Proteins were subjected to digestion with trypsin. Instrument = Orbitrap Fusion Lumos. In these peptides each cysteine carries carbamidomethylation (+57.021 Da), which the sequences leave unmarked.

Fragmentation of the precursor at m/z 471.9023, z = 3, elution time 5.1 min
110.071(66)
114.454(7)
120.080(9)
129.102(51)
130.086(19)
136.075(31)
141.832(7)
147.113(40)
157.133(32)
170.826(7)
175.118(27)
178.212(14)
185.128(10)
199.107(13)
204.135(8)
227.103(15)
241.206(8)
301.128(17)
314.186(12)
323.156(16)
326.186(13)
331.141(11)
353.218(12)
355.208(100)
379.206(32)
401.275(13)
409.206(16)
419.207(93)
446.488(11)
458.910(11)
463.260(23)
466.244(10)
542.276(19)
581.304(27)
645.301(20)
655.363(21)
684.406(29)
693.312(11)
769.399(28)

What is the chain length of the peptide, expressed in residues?
The peptide has 11 residues.

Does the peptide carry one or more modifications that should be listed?
Yes, specifically oxidation on M10.

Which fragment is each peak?
175.118 (y1 +R); 419.207 (y3 +PM[Oxidation]); 645.301 (y5 +PE); 323.156 (y5++); 379.206 (b3 +LQH); 542.276 (b4 +Y); 655.363 (b5 +I); 769.399 (b6 +N); 355.208 (y3-CH4SO); 581.304 (y5-CH4SO); 110.071 (Imm-H); 136.075 (Imm-Y)

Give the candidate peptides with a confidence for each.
{"LQHYINPEPM[Oxidation]R": "98%"}

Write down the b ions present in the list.
b3, b4, b5 and b6.

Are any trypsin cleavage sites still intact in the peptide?
None present.